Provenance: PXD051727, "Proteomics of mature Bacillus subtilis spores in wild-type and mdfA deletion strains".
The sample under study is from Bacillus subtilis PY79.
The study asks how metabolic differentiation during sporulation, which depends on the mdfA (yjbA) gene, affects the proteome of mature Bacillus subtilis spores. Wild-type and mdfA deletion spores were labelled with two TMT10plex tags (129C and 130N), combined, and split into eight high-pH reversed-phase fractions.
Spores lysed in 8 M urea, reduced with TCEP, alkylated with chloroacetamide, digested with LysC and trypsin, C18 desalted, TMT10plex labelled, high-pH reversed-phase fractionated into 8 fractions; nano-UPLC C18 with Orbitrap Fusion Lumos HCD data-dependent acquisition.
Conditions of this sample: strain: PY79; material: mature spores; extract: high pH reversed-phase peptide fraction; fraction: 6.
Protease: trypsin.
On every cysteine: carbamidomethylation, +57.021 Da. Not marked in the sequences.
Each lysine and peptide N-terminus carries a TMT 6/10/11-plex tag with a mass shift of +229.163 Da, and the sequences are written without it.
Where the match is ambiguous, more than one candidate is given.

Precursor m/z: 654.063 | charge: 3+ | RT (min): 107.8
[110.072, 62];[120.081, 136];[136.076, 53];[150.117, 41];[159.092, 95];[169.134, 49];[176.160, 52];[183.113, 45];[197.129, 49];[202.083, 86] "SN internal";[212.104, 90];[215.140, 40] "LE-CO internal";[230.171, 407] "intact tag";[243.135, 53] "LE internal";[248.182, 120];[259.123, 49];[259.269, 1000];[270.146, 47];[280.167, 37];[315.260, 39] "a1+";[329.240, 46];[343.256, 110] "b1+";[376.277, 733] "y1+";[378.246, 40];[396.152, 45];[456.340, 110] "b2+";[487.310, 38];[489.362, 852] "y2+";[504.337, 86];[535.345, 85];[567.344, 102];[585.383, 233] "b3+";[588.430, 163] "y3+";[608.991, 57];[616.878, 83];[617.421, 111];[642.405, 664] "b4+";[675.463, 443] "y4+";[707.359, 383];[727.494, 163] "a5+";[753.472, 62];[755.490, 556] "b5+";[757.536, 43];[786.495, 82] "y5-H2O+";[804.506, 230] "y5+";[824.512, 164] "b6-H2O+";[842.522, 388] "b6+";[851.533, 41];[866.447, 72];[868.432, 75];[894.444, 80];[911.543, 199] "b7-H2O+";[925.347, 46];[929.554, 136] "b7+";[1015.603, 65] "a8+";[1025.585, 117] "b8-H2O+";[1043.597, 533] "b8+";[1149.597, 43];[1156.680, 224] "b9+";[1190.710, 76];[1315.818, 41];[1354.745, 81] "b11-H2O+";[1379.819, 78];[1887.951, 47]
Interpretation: LLEGISSNLESVLK [high]
Molecular formula: C82[13C]8H156N18[15N]2O27 | Calculated monoisotopic mass: 1959.1658 Da | Share of listed intensity explained: 65% | Bonds covered: 13 of 13 | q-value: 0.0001 | Protein: UPF0754 membrane protein YheB (yheB, O07543) | Location: 307-320 | Species: Bacillus subtilis | Observed mass: 1959.167 Da | Stretches of unproven order: none